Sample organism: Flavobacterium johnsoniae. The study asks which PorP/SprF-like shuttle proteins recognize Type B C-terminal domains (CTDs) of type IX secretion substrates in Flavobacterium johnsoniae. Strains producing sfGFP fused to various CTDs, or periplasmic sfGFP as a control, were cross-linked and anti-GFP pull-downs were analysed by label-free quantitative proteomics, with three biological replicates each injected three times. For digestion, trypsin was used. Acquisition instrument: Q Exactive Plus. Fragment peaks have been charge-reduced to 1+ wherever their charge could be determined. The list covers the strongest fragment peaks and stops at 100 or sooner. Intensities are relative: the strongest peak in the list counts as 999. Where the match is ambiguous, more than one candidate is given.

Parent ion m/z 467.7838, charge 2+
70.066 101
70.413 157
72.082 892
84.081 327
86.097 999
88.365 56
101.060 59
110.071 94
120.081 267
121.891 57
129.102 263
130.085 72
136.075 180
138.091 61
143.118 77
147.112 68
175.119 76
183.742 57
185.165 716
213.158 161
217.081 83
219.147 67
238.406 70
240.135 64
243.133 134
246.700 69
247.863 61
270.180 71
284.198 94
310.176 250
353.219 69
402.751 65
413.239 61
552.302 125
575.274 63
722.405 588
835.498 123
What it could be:
  VLGILEYK (confident, 99%)
Elemental formula: C45H75N9O12
Calculated mass: 933.5535 Da
Intensity explained: 75%
Source protein: DNA-binding transcriptional regulator, CsgD family (SAMN05444388_101375, A0A1M5GE17)
Position in protein: 185-192
Precursor neutral mass: 933.553 Da
Residues the ladder does not order: L5-E6
Peak labels: y1 +K = 147.112 | y2 +Y = 310.176 | y4 +LE = 552.302 | y6 +GI = 722.405 | y7 +L = 835.498 | b2 +VL = 213.158 | b3 +G = 270.180 | y1-18 = 129.102 | y1-17 = 130.085 | a2 = 185.165 | internal LE = 243.133 | internal LGI = 284.198 | internal GILE = 413.239 | imm(V) = 72.082 | imm(K-17) = 84.081 | imm(L/I) = 86.097 | imm(Y) = 136.075